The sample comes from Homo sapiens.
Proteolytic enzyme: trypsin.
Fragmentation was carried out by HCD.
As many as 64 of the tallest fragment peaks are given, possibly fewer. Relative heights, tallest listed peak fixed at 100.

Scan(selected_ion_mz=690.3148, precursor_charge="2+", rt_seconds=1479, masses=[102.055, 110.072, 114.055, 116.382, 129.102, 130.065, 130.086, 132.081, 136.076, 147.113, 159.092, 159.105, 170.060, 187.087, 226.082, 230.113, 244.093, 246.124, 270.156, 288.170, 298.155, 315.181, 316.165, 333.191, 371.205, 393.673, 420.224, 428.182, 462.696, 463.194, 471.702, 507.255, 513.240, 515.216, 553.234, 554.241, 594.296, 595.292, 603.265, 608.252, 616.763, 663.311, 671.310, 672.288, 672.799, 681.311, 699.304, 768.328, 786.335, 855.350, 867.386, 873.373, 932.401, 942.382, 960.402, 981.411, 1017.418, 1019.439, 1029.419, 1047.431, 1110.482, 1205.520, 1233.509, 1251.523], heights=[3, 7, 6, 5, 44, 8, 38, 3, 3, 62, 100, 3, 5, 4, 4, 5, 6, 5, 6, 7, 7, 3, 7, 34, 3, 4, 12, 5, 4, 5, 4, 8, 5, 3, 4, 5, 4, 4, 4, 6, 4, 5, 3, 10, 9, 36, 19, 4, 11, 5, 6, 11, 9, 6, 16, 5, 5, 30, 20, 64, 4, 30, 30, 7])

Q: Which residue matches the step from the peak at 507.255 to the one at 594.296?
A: The peaks are 87.041 apart, matching serine (S) with residue mass 87.032.

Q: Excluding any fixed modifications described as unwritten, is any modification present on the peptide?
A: Yes. Modification list: acetylation on the N-terminus.

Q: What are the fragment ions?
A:
102.06 immonium E
114.06 b1
129.10 y1-H2O
130.09 y1-NH3
147.11 y1
159.09 immonium W
226.08 int. EN-H2O
244.09 int. EN
270.16 b2
315.18 y2-H2O
316.17 y2-NH3
333.19 y2
371.21 a3
393.67 b7^2+
420.22 y3
428.18 b8-H2O^2+
471.70 b9-H2O^2+
507.26 y4
513.24 b4
515.22 b10-H2O^2+
553.23 b5-NH3
594.30 y5
608.25 b11-H2O^2+
663.31 y6-H2O
671.31 a6
681.31 y6
699.30 b6
768.33 b7-H2O
786.34 b7
855.35 b8-H2O
867.39 y8
873.37 b8
932.40 a9
942.38 b9-H2O
960.40 b9
1019.44 a10
1029.42 b10-H2O
1047.43 b10
1110.48 y10
1205.52 a11
1233.51 b11

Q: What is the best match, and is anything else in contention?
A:
  [+42.0106]-ARENGESSSSWK: 0.99